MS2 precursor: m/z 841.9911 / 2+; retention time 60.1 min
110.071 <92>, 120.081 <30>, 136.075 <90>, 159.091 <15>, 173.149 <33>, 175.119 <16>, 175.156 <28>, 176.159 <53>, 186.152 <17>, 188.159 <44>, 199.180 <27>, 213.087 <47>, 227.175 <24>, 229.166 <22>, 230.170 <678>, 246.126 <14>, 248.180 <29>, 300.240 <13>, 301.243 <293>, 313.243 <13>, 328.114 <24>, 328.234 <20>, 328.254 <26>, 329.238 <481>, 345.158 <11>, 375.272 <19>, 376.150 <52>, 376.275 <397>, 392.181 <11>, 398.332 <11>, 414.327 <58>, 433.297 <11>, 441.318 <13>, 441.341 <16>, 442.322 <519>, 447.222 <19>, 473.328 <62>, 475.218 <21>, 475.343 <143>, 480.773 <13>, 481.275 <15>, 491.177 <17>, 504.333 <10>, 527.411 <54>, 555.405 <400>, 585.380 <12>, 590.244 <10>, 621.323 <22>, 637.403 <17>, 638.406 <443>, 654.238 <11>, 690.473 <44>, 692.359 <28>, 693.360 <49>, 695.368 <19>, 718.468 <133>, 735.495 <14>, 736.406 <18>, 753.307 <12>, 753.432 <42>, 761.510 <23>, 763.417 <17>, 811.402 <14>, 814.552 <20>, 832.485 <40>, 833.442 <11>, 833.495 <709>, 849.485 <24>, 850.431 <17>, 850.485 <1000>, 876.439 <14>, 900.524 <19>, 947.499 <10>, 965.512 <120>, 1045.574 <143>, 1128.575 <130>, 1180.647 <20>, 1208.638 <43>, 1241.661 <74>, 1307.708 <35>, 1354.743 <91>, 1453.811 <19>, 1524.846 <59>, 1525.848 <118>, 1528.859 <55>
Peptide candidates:
1. [TMT6plex]-VLLYDPDYVK[TMT6plex] - 0.99
PTMs: a TMT 6/10/11-plex tag on the N-terminus and a TMT 6/10/11-plex tag on K10 | Elemental formula: C75[13C]8H129N13[15N]2O21 | Theoretical neutral mass: 1681.9697 Da | Mass error: -1.2 ppm | Protein match: Cytochrome P450 4A14 (Cyp4a14, O35728) | Observed mass: 1681.968 Da | Order not shown by the fragments: none
Fragment matches: 136.075 immonium Y | 199.180 LL-CO internal | 213.087 DP internal | 227.175 LL internal | 230.170 cleaved tag | 301.243 a_1 | 328.114 DPD internal | 329.238 b_1 | 376.150 YDP internal | 376.275 y_1 | 392.181 LYD internal | 414.327 a_2 | 442.322 b_2 | 475.218 PDYV internal | 475.343 y_2 | 491.177 YDPD internal | 527.411 a_3 | 555.405 b_3 | 638.406 y_3 | 690.473 a_4 | 718.468 b_4 | 736.406 y_4-NH3 | 753.432 y_4 | 833.495 b_5 | 850.485 y_5 | 947.499 y_6-H2O | 965.512 y_6 | 1045.574 b_7 | 1128.575 y_7 | 1180.647 a_8 | 1208.638 b_8 | 1241.661 y_8 | 1307.708 b_9 | 1354.743 y_9

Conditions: The sample was sourced from Mus musculus. Sample details: strain: C57BL/6N; sex: male and female mixed in TMT set. Cleavage enzyme: trypsin. Spectra from Orbitrap Exploris 240, fragmentation method HCD.